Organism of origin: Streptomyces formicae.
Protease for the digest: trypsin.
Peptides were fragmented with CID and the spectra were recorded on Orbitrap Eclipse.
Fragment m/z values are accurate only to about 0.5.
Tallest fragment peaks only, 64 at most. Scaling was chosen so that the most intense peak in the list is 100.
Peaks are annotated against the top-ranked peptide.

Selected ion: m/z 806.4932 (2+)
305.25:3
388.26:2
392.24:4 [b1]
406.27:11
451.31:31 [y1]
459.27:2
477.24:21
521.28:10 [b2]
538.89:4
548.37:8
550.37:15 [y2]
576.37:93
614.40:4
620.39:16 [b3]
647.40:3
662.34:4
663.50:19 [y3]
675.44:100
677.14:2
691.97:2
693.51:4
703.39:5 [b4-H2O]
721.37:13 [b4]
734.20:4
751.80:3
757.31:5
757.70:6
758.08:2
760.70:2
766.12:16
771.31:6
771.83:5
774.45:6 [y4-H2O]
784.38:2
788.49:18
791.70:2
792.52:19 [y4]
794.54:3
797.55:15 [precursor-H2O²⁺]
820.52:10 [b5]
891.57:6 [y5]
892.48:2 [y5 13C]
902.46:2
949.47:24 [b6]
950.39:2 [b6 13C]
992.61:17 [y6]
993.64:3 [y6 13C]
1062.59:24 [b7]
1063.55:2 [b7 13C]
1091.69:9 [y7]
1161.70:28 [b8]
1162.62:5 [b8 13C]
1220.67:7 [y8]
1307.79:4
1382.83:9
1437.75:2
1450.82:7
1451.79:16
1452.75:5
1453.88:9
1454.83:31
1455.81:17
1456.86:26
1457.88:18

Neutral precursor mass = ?
First m/z − 1.00728, then × 2: 1610.972 Da.

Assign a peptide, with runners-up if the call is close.
(+304.21)-SEVTVELVK(+304.21)
Probability correct: 99%

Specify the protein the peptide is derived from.
Flavin-dependent thymidylate synthase (thyX, A0A291QGQ0), residues 15 to 23.

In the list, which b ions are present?
b1, b2, b3, b4, b5, b6, b7 and b8.

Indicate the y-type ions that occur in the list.
y1, y2, y3, y4, y5, y6, y7 and y8.